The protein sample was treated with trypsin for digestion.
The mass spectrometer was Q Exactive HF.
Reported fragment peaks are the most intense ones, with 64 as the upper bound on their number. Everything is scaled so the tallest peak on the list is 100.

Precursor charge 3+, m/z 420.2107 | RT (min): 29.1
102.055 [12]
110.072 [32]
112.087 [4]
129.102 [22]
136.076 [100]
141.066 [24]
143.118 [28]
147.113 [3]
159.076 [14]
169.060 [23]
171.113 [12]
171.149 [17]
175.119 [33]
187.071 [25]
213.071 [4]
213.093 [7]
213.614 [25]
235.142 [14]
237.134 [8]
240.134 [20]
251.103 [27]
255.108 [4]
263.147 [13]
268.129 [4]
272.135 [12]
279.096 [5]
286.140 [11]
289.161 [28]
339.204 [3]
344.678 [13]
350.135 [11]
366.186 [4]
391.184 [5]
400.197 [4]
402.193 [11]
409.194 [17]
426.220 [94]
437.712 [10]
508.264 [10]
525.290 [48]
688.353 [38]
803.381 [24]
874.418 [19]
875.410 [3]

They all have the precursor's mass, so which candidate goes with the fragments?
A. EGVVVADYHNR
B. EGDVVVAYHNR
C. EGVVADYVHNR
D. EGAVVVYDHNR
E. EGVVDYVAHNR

Candidate C, EGVVADYVHNR. Totals of matched b and y ions: 8 for A, 5 for B, 14 for C, 7 for D and 8 for E.

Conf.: confident, 99%
Peak identities:
  102.06 a1
  110.07 H immonium
  112.09 R-NH3 immonium
  136.08 Y immonium
  143.12 int VA-CO
  159.08 a2
  169.06 b2-H2O
  171.11 int VA
  175.12 y1
  187.07 b2
  213.61 y3 2+
  237.13 int VH
  251.10 int DY-CO
  263.15 y4 2+
  268.13 b3-H2O
  272.14 y2-NH3
  279.10 int DY
  286.14 b3
  289.16 y2
  344.68 y5 2+
  350.14 int ADY
  400.20 int YVH
  402.19 y6 2+
  409.19 y3-NH3
  426.22 y3
  437.71 y7 2+
  508.26 y4-NH3
  525.29 y4
  688.35 y5
  803.38 y6
  874.42 y7